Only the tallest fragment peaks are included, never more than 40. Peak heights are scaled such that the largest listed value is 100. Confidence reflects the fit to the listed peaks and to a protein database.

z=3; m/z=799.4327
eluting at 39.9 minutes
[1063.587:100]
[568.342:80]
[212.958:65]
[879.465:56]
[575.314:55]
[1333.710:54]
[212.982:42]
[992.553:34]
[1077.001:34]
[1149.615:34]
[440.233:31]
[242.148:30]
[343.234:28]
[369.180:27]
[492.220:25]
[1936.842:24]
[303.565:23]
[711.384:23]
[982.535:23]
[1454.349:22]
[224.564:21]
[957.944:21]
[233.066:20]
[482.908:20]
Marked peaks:
| m/z | ion |
|---|---|
| 343.234 | y3 |
| 568.342 | y6 |
| 1149.615 | y13 |
| 575.314 | y13^2 |
| 1333.710 | y15 |
| 711.384 | b7 |
| 879.465 | b9 |
| 440.233 | b9^2 |
| 992.553 | b10 |
| 1063.587 | b11 |
What it could be:
* TPRPTSAPAIAPSPAAEGGVPGAPVK (very likely)
Chemical formula: C106H174N30O33
Calculated monoisotopic mass: 2395.2860 Da
Explained intensity: 56%
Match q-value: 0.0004
Observed mass: 2395.276 Da
Order taken from the database: T1-A7, P8-A9, P12-S13, P14-V20, P21-A23, P24-K26

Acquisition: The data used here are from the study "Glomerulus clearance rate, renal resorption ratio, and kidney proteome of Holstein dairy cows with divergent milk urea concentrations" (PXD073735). The biological source of the sample is Bos taurus. The sample: strain: German Holstein; material: kidney cortex and medulla; medium: total mixed ration, 15% crude protein. The proteins were cleaved with trypsin. The mass spectrometer was Q Exactive HF.